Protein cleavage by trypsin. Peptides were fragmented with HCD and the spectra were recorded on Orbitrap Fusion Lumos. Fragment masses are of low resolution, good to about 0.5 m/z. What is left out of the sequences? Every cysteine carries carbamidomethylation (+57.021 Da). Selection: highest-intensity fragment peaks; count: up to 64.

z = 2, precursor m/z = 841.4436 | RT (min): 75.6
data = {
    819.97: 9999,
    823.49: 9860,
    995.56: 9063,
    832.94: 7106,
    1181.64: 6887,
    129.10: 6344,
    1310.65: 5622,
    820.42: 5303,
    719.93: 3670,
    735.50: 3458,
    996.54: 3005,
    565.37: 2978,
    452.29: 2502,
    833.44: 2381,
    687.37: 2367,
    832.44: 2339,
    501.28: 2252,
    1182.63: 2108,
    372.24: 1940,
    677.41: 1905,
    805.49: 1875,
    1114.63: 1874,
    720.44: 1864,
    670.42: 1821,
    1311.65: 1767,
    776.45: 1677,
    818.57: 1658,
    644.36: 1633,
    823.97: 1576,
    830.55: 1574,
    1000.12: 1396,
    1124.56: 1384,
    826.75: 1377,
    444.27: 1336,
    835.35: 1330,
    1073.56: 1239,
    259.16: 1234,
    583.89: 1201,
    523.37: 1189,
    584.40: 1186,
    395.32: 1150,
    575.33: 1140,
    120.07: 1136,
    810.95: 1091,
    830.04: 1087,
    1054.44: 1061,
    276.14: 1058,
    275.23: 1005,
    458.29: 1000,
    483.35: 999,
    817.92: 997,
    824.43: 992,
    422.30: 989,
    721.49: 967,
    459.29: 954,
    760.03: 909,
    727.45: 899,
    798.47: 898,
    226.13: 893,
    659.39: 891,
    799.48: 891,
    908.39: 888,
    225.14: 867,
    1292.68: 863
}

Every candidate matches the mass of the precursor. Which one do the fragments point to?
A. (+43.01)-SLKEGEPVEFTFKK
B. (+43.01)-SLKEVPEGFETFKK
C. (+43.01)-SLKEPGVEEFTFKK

Pick A, (+43.01)-SLKEGEPVEFTFKK. The b and y ion matches total 14 for A, 11 for B and 11 for C.

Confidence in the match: very likely, 85%
Ion assignments: 120.07 is imm(F) | 129.10 is y1-H2O+ | 226.13 is b2-H2O+ | 275.23 is y2+ | 372.24 is b3+ | 422.30 is y3+ | 483.35 is b4-H2O+ | 501.28 is b4+ | 523.37 is y4+ | 659.39 is a6+ | 670.42 is y5+ | 687.37 is b6+ | 719.93 is y12++ | 776.45 is y13++ | 799.48 is y6+ | 832.94 is precursor-H2O++ | 995.56 is y8+ | 996.54 is y8+ M+1 | 1124.56 is y9+ | 1181.64 is y10+ | 1182.63 is y10+ M+1 | 1292.68 is y11-H2O+ | 1310.65 is y11+ | 1311.65 is y11+ M+1